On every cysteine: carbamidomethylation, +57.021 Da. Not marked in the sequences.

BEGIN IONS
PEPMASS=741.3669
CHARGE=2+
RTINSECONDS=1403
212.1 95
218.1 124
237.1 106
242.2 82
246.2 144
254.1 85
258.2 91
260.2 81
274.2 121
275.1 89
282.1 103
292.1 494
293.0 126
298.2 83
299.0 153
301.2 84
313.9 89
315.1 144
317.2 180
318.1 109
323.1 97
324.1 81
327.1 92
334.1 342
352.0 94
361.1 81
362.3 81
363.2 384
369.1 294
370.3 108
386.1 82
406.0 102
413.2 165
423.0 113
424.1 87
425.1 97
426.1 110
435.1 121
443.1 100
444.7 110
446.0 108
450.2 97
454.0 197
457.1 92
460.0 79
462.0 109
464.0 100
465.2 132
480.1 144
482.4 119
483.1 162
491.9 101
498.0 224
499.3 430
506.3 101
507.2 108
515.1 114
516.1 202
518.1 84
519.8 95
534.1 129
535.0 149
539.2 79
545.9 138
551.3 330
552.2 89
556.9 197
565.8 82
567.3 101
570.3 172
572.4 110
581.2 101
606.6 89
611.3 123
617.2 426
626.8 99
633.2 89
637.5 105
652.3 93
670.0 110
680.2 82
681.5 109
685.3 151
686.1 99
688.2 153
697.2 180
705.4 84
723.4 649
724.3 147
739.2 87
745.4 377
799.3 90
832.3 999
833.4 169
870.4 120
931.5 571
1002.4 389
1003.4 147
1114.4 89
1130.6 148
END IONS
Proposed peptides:
1) STYQAVSGAGNEAVK (prob. 99%)
Modifications: none
Molecular formula: C62H100N18O24
Precursor error: +2.3 ppm
Share of listed intensity explained: 31%
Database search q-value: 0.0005
Stretches of unproven order: S1-Y3, G10-E12, V14-K15
Annotation: 246.2 (y2); 317.2 (y3); 617.2 (y6); 688.2 (y7); 745.4 (y8); 832.3 (y9); 931.5 (y10); 1002.4 (y11); 1130.6 (y12); 352.0 (b3); 480.1 (b4); 551.3 (b5); 334.1 (b3-H2O); 534.1 (b5-NH3); 633.2 (b6-NH3); 552.2 (b5 M+1); 833.4 (y9 M+1); 1003.4 (y11 M+1)

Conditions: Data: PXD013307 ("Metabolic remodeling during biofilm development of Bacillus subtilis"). Material from Bacillus subtilis subsp. subtilis NCIB 3610 = ATCC 6051 = DSM 10 was analysed. The sample: strain: NCIB 3610; material: pellicle biofilm cells; time: 32 h. The digestion used trypsin. The peptide ions were fragmented by HCD. Fragment m/z values are accurate only to about 0.5.